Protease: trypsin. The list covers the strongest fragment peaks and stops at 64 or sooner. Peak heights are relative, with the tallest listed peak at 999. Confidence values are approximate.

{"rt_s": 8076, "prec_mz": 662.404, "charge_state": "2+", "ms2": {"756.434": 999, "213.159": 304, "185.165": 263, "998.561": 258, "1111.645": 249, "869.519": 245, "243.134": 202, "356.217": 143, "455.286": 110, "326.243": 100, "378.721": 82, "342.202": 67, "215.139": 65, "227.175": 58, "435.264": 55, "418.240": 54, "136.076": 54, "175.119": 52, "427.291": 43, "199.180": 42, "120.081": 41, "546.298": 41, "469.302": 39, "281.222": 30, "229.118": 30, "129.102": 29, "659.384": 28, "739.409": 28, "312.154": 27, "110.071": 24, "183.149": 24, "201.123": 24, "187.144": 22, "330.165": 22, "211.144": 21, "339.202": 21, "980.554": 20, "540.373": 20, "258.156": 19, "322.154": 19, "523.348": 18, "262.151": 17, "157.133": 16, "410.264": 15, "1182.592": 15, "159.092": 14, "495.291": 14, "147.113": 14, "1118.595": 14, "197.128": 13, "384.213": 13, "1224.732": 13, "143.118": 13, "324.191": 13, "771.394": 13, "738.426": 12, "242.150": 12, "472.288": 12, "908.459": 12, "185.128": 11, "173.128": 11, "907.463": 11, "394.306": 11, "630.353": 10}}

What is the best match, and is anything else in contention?
VLLELPLQGVSR (confidence 99%)

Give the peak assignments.
y7 at 756.434; b2 at 213.159; a2 at 185.165; y9 at 998.561; y10 at 1111.645; y8 at 869.519; internal LE at 243.134; internal LLE at 356.217; b4 at 455.286; b3 at 326.243; y7^2 at 378.721; internal LE-28 at 215.139; internal LL at 227.175; y8^2 at 435.264; y4 at 418.240; y1 at 175.119; a4 at 427.291; internal LL-28 at 199.180; y5 at 546.298; internal LLEL at 469.302; y6 at 659.384; y7-17 at 739.409; internal LP-28 at 183.149; internal LP at 211.144; internal PLQ at 339.202; y9-18 at 980.554; y2 at 262.151; internal PLQGV at 495.291; y11 at 1224.732; y7-18 at 738.426; internal LQ at 242.150

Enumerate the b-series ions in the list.
b2, b3 and b4.

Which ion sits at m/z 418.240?
m/z: 418.240 | Ion: y4 | Description: the last 4 residues (GVSR), charge 1+

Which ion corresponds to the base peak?
The signal at m/z 756.434 corresponds to y7, namely the last 7 residues (PLQGVSR), charge 1+.